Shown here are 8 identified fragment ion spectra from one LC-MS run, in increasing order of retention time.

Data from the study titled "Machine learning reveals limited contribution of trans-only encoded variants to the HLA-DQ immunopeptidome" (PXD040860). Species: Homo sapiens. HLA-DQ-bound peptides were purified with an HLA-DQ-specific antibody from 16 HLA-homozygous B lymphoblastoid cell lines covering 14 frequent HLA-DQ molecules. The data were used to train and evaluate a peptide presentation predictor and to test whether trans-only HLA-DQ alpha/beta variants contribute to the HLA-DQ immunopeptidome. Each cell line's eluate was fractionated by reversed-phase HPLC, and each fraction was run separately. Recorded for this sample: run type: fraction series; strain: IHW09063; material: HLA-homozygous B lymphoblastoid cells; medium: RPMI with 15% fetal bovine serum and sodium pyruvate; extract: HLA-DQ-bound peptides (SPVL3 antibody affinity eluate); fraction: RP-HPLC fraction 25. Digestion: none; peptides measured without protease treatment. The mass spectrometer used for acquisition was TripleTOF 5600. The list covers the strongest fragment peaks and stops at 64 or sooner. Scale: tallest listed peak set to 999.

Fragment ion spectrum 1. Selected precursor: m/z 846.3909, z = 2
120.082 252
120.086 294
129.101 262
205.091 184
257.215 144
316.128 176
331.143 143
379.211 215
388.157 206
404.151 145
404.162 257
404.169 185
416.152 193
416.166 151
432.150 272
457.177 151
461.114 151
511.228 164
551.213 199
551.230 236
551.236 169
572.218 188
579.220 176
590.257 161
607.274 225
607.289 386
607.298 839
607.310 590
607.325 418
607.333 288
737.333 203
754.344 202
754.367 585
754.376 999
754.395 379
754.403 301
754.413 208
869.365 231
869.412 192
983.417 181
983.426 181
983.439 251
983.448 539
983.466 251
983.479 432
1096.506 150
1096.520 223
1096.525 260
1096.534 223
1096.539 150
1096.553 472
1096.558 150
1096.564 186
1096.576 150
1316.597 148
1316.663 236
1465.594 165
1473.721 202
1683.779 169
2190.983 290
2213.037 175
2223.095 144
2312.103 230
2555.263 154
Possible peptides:
#1 FGGNGYINDFPMGRF 99%
Observed mass: 1690.767 Da | Order not shown by the fragments: F1-G2, G3-N4, G5-Y6, P11-M12, G13-F15
Ions assigned:
120.082 252 imm F
120.086 294 ?
129.101 262 ?
205.091 184 b2
257.215 144 ?
316.128 176 ?
331.143 143 ?
379.211 215 y3
388.157 206 ?
404.151 145 ?
404.162 257 ?
404.169 185 ?
416.152 193 b5-17
416.166 151 ?
432.150 272 ?
457.177 151 ?
461.114 151 ?
511.228 164 ?
551.213 199 ?
551.230 236 ?
551.236 169 ?
572.218 188 ?
579.220 176 b6-17
590.257 161 y5-17
607.274 225 ?
607.289 386 ?
607.298 839 y5
607.310 590 ?
607.325 418 ?
607.333 288 ?
737.333 203 y6-17
754.344 202 ?
754.367 585 y6
754.376 999 ?
754.395 379 ?
754.403 301 ?
754.413 208 ?
869.365 231 ?
869.412 192 y7
983.417 181 ?
983.426 181 ?
983.439 251 y8
983.448 539 ?
983.466 251 ?
983.479 432 ?
1096.506 150 ?
1096.520 223 ?
1096.525 260 y9
1096.534 223 ?
1096.539 150 ?
1096.553 472 ?
1096.558 150 ?
1096.564 186 ?
1096.576 150 ?
1316.597 148 y11
1316.663 236 ?
1465.594 165 ?
1473.721 202 ?
1683.779 169 ?
2190.983 290 ?
2213.037 175 ?
2223.095 144 ?
2312.103 230 ?
2555.263 154 ?

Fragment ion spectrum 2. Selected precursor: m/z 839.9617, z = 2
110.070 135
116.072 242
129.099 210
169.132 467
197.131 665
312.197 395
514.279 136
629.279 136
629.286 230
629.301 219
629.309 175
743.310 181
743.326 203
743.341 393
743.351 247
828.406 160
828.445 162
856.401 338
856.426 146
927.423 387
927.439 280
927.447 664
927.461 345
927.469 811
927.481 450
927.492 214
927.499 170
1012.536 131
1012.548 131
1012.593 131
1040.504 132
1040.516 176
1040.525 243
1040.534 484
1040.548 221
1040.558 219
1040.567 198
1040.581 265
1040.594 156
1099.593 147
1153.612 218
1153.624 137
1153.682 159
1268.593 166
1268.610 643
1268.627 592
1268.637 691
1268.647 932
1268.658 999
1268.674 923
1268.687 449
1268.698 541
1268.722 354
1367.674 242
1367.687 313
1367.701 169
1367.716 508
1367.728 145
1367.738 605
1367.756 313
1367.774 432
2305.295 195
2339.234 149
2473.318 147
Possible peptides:
#1 IREDDNIAIIDVPVP 99%
Observed mass: 1677.909 Da | Order not shown by the fragments: I1-D4, P13-V14
Ions assigned:
110.070 135 ?
116.072 242 y1
129.099 210 ?
169.132 467 ?
197.131 665 y2-18
312.197 395 y3
514.279 136 b4
629.279 136 ?
629.286 230 b5
629.301 219 ?
629.309 175 ?
743.310 181 ?
743.326 203 b6
743.341 393 ?
743.351 247 ?
828.406 160 ?
828.445 162 ?
856.401 338 ?
856.426 146 b7
927.423 387 ?
927.439 280 ?
927.447 664 b8
927.461 345 ?
927.469 811 ?
927.481 450 ?
927.492 214 ?
927.499 170 ?
1012.536 131 a9
1012.548 131 ?
1012.593 131 ?
1040.504 132 ?
1040.516 176 ?
1040.525 243 ?
1040.534 484 b9
1040.548 221 ?
1040.558 219 ?
1040.567 198 ?
1040.581 265 ?
1040.594 156 ?
1099.593 147 ?
1153.612 218 ?
1153.624 137 b10
1153.682 159 ?
1268.593 166 ?
1268.610 643 ?
1268.627 592 ?
1268.637 691 ?
1268.647 932 b11
1268.658 999 ?
1268.674 923 ?
1268.687 449 ?
1268.698 541 ?
1268.722 354 ?
1367.674 242 ?
1367.687 313 ?
1367.701 169 ?
1367.716 508 b12
1367.728 145 ?
1367.738 605 ?
1367.756 313 ?
1367.774 432 ?
2305.295 195 ?
2339.234 149 ?
2473.318 147 ?

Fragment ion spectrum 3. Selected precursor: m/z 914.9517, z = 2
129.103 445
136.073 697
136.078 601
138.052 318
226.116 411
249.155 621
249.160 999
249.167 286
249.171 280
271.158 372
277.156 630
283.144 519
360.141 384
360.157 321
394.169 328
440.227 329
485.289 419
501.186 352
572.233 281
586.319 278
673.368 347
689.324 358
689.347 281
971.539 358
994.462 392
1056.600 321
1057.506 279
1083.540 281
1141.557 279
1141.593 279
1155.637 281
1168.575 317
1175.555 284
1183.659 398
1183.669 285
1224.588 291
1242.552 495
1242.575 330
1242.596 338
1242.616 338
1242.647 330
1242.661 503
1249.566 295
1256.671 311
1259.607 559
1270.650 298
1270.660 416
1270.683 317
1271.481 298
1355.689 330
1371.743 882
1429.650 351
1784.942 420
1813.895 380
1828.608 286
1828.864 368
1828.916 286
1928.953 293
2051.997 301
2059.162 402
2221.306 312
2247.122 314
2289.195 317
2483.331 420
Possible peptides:
#1 YIFYTFSTVHPIPDE 90%
Observed mass: 1827.889 Da | Order not shown by the fragments: Y1-I2, F3-Y4, S7-H10, P11-I12, P13-E15
Ions assigned:
129.103 445 ?
136.073 697 ?
136.078 601 imm Y
138.052 318 ?
226.116 411 ?
249.155 621 ?
249.160 999 a2
249.167 286 ?
249.171 280 ?
271.158 372 ?
277.156 630 b2
283.144 519 ?
360.141 384 y3
360.157 321 ?
394.169 328 ?
440.227 329 ?
485.289 419 ?
501.186 352 ?
572.233 281 ?
586.319 278 ?
673.368 347 ?
689.324 358 y6-18
689.347 281 ?
971.539 358 ?
994.462 392 y9
1056.600 321 ?
1057.506 279 ?
1083.540 281 ?
1141.557 279 y10
1141.593 279 ?
1155.637 281 ?
1168.575 317 ?
1175.555 284 ?
1183.659 398 ?
1183.669 285 ?
1224.588 291 y11-18
1242.552 495 ?
1242.575 330 ?
1242.596 338 y11
1242.616 338 ?
1242.647 330 ?
1242.661 503 ?
1249.566 295 ?
1256.671 311 ?
1259.607 559 b10
1270.650 298 ?
1270.660 416 ?
1270.683 317 ?
1271.481 298 ?
1355.689 330 ?
1371.743 882 ?
1429.650 351 ?
1784.942 420 ?
1813.895 380 ?
1828.608 286 ?
1828.864 368 precursor
1828.916 286 ?
1928.953 293 ?
2051.997 301 ?
2059.162 402 ?
2221.306 312 ?
2247.122 314 ?
2289.195 317 ?
2483.331 420 ?

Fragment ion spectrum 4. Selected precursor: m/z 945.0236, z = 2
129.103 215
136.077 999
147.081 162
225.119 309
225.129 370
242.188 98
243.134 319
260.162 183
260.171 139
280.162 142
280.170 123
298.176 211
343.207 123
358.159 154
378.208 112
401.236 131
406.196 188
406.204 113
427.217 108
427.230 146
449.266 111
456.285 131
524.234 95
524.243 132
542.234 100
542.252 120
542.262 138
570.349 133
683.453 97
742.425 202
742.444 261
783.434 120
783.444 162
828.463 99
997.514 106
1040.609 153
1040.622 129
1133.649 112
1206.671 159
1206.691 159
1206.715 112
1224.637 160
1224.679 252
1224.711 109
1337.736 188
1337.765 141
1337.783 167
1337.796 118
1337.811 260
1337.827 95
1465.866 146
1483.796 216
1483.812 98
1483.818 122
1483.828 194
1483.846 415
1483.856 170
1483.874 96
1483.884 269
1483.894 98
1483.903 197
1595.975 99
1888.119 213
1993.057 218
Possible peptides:
#1 (+42.01)-SLYPSLEDLKVDKVIQ 90%
Observed mass: 1888.033 Da | Order not shown by the fragments: S1-L2, P4-V14
Ions assigned:
129.103 215 ?
136.077 999 imm Y
147.081 162 y1
225.119 309 b2-18
225.129 370 ?
242.188 98 ?
243.134 319 b2
260.162 183 y2
260.171 139 ?
280.162 142 ?
280.170 123 internal-PSL-18
298.176 211 internal-PSL
343.207 123 ?
358.159 154 internal-LED
378.208 112 a3
401.236 131 ?
406.196 188 b3
406.204 113 ?
427.217 108 internal-PSLE
427.230 146 ?
449.266 111 ?
456.285 131 internal-DLKV
524.234 95 ?
524.243 132 ?
542.234 100 ?
542.252 120 internal-PSLED
542.262 138 ?
570.349 133 ?
683.453 97 ?
742.425 202 y13^2+
742.444 261 ?
783.434 120 ?
783.444 162 ?
828.463 99 ?
997.514 106 ?
1040.609 153 y9-17
1040.622 129 ?
1133.649 112 ?
1206.671 159 ?
1206.691 159 ?
1206.715 112 ?
1224.637 160 ?
1224.679 252 ?
1224.711 109 ?
1337.736 188 ?
1337.765 141 ?
1337.783 167 ?
1337.796 118 ?
1337.811 260 ?
1337.827 95 ?
1465.866 146 y13-18
1483.796 216 ?
1483.812 98 ?
1483.818 122 ?
1483.828 194 y13
1483.846 415 ?
1483.856 170 ?
1483.874 96 ?
1483.884 269 ?
1483.894 98 ?
1483.903 197 ?
1595.975 99 ?
1888.119 213 ?
1993.057 218 ?

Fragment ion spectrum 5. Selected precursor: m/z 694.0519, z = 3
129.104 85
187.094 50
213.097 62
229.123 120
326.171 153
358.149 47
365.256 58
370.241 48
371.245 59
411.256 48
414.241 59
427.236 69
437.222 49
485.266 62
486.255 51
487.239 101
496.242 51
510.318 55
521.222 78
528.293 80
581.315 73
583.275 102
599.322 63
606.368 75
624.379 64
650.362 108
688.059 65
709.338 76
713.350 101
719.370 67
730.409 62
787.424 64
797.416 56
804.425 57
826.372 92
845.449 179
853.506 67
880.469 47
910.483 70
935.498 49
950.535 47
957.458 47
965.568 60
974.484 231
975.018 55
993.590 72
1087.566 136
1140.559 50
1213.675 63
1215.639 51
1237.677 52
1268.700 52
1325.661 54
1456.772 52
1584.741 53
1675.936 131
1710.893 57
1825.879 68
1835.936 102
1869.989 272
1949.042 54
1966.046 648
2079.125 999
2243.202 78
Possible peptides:
#1 LPDLGKLQQLEDKLNNEL 99%
Observed mass: 2079.134 Da | Order not shown by the fragments: L1-P2, L4-K6, L7-Q8, K13-N15
Ions assigned:
129.104 85 ?
187.094 50 ?
213.097 62 ?
229.123 120 ?
326.171 153 b3
358.149 47 y3-17
365.256 58 ?
370.241 48 internal-KLQ
371.245 59 ?
411.256 48 ?
414.241 59 internal-DLGK
427.236 69 ?
437.222 49 ?
485.266 62 ?
486.255 51 internal-LEDK
487.239 101 ?
496.242 51 ?
510.318 55 ?
521.222 78 ?
528.293 80 ?
581.315 73 ?
583.275 102 ?
599.322 63 y10-18^2+
606.368 75 b6-18
624.379 64 b6
650.362 108 ?
688.059 65 precursor-18^3+
709.338 76 ?
713.350 101 ?
719.370 67 ?
730.409 62 y6
787.424 64 ?
797.416 56 ?
804.425 57 ?
826.372 92 ?
845.449 179 y7
853.506 67 b15^2+
880.469 47 ?
910.483 70 b16^2+
935.498 49 y16^2+
950.535 47 ?
957.458 47 y8-17
965.568 60 ?
974.484 231 y8
975.018 55 b17^2+
993.590 72 b9
1087.566 136 y9
1140.559 50 ?
1213.675 63 ?
1215.639 51 y10
1237.677 52 ?
1268.700 52 ?
1325.661 54 y11-18
1456.772 52 y12
1584.741 53 ?
1675.936 131 ?
1710.893 57 ?
1825.879 68 ?
1835.936 102 ?
1869.989 272 y16
1949.042 54 b17
1966.046 648 ?
2079.125 999 ?
2243.202 78 ?

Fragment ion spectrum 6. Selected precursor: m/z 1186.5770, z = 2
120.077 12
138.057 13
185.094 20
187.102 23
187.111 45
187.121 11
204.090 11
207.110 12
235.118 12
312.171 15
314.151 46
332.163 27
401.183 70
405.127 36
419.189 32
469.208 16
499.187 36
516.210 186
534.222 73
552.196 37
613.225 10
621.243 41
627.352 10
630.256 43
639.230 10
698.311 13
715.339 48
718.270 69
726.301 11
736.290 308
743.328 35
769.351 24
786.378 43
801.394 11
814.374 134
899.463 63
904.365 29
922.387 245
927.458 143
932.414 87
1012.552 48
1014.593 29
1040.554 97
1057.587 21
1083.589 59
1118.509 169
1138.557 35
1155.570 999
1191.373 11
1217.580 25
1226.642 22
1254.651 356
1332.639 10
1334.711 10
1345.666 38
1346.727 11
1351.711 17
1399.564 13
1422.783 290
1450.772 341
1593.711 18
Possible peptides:
#1 REDDNIAIIDVPVPSFSDSDPA 99%
Observed mass: 2371.139 Da | Order not shown by the fragments: R1-D3, P14-D20, P21-A22
Ions assigned:
120.077 12 ?
138.057 13 ?
185.094 20 internal-PS
187.102 23 ?
187.111 45 y2
187.121 11 ?
204.090 11 ?
207.110 12 ?
235.118 12 ?
312.171 15 ?
314.151 46 internal-PSF-18
332.163 27 internal-PSF
401.183 70 b3
405.127 36 internal-SDSD
419.189 32 ?
469.208 16 ?
499.187 36 b4-17
516.210 186 b4
534.222 73 internal-PSFSD
552.196 37 ?
613.225 10 b5-17
621.243 41 ?
627.352 10 ?
630.256 43 b5
639.230 10 ?
698.311 13 ?
715.339 48 a6
718.270 69 ?
726.301 11 b6-17
736.290 308 ?
743.328 35 b6
769.351 24 ?
786.378 43 a7
801.394 11 ?
814.374 134 b7
899.463 63 a8
904.365 29 y9-18
922.387 245 y9
927.458 143 b8
932.414 87 ?
1012.552 48 a9
1014.593 29 ?
1040.554 97 b9
1057.587 21 ?
1083.589 59 ?
1118.509 169 y11
1138.557 35 b10-17
1155.570 999 b10
1191.373 11 ?
1217.580 25 y12
1226.642 22 a11
1254.651 356 b11
1332.639 10 y13
1334.711 10 ?
1345.666 38 ?
1346.727 11 ?
1351.711 17 b12
1399.564 13 ?
1422.783 290 a13
1450.772 341 b13
1593.711 18 ?

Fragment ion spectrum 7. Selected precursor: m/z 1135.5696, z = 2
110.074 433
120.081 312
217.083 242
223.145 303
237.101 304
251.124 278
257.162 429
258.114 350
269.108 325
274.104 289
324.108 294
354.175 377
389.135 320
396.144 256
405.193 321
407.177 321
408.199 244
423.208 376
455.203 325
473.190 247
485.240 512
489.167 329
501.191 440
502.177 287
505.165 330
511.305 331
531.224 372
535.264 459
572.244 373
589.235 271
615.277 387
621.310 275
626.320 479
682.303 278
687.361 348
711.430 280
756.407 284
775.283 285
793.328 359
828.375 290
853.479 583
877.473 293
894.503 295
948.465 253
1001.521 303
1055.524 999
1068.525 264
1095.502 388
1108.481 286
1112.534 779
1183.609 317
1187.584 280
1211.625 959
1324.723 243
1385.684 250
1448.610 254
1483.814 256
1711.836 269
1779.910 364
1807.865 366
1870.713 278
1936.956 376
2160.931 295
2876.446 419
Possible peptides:
#1 FILHDINSDGVLDEQELEAL 90%
Observed mass: 2269.125 Da | Order not shown by the fragments: F1-H4, I6-N7, S8-D9, D13-L20
Ions assigned:
110.074 433 imm H
120.081 312 imm F
217.083 242 ?
223.145 303 ?
237.101 304 ?
251.124 278 ?
257.162 429 ?
258.114 350 ?
269.108 325 ?
274.104 289 ?
324.108 294 ?
354.175 377 ?
389.135 320 ?
396.144 256 ?
405.193 321 ?
407.177 321 ?
408.199 244 ?
423.208 376 ?
455.203 325 ?
473.190 247 ?
485.240 512 ?
489.167 329 ?
501.191 440 ?
502.177 287 internal-DEQE
505.165 330 ?
511.305 331 b4
531.224 372 ?
535.264 459 ?
572.244 373 ?
589.235 271 ?
615.277 387 ?
621.310 275 ?
626.320 479 b5
682.303 278 ?
687.361 348 ?
711.430 280 ?
756.407 284 ?
775.283 285 ?
793.328 359 ?
828.375 290 ?
853.479 583 b7
877.473 293 ?
894.503 295 ?
948.465 253 ?
1001.521 303 ?
1055.524 999 b9
1068.525 264 ?
1095.502 388 b10-17
1108.481 286 ?
1112.534 779 b10
1183.609 317 a11
1187.584 280 ?
1211.625 959 b11
1324.723 243 b12
1385.684 250 ?
1448.610 254 ?
1483.814 256 ?
1711.836 269 ?
1779.910 364 ?
1807.865 366 b16-18
1870.713 278 ?
1936.956 376 ?
2160.931 295 ?
2876.446 419 ?

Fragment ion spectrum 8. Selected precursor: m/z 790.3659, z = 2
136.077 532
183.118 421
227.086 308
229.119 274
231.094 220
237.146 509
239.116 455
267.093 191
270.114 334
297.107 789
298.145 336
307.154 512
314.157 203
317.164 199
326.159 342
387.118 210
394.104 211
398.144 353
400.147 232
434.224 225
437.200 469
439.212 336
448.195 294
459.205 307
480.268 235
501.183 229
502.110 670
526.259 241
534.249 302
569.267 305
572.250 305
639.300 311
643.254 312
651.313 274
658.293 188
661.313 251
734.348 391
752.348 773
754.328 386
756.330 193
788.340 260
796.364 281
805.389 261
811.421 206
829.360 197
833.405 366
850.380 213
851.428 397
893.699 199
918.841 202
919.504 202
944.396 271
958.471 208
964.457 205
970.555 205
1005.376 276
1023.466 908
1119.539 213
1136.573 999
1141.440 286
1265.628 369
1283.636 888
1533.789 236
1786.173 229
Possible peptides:
#1 EPLDPAEVGDLFYD 90%
Observed mass: 1578.717 Da | Order not shown by the fragments: E1-E7, G9-D10, Y13-D14
Ions assigned:
136.077 532 imm Y
183.118 421 ?
227.086 308 ?
229.119 274 ?
231.094 220 ?
237.146 509 ?
239.116 455 ?
267.093 191 ?
270.114 334 ?
297.107 789 y2
298.145 336 internal-PAE
307.154 512 ?
314.157 203 ?
317.164 199 ?
326.159 342 ?
387.118 210 ?
394.104 211 ?
398.144 353 ?
400.147 232 ?
434.224 225 ?
437.200 469 b4-18
439.212 336 ?
448.195 294 ?
459.205 307 ?
480.268 235 ?
501.183 229 ?
502.110 670 ?
526.259 241 ?
534.249 302 b5-18
569.267 305 internal-PAEVGD
572.250 305 ?
639.300 311 ?
643.254 312 ?
651.313 274 ?
658.293 188 ?
661.313 251 ?
734.348 391 b7-18
752.348 773 b7
754.328 386 ?
756.330 193 ?
788.340 260 ?
796.364 281 ?
805.389 261 ?
811.421 206 ?
829.360 197 ?
833.405 366 b8-18
850.380 213 ?
851.428 397 b8
893.699 199 ?
918.841 202 ?
919.504 202 ?
944.396 271 ?
958.471 208 ?
964.457 205 ?
970.555 205 ?
1005.376 276 ?
1023.466 908 b10
1119.539 213 ?
1136.573 999 b11
1141.440 286 ?
1265.628 369 b12-18
1283.636 888 b12
1533.789 236 ?
1786.173 229 ?